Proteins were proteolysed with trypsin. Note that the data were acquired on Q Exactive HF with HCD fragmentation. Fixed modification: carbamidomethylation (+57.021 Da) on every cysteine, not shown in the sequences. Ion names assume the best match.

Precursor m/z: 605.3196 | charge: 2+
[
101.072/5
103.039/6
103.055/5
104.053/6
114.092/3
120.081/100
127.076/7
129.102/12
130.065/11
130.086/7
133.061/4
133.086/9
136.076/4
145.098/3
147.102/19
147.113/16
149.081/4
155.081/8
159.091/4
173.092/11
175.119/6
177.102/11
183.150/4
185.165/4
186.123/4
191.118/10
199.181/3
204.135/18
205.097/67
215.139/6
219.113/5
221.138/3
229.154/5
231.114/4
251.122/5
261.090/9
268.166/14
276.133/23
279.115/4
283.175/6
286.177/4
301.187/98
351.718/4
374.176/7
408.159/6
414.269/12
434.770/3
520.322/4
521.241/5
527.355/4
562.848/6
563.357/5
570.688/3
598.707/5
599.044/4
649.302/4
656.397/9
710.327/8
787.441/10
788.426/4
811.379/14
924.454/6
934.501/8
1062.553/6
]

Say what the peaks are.
y1: 147.113
y2: 204.135
y3: 301.187
y4: 414.269
y5: 527.355
y6: 656.397
y7: 787.441
y8: 934.501
y10: 1062.553
b2: 205.097
b3: 276.133
y1-H2O: 129.102
y1-NH3: 130.086
y2-H2O: 186.123
y3-H2O: 283.175
a2: 177.102
internal-PG: 155.081
internal-AF-CO: 191.118
internal-AF: 219.113
internal-FM-CO: 251.122
internal-ME: 261.090
internal-LPG: 268.166
internal-FM: 279.115
internal-MEI: 374.176
internal-FME: 408.159
internal-FMEI: 521.241
M immonium: 104.053
F immonium: 120.081

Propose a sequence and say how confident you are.
  FGAFMEILPGK: 99%

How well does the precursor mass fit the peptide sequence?
Expected m/z 605.3205; deviation -1.4 ppm.

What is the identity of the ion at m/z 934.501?
Ion: y8. m/z: 934.501. Corresponds to the last 8 residues (FMEILPGK), charge 1+.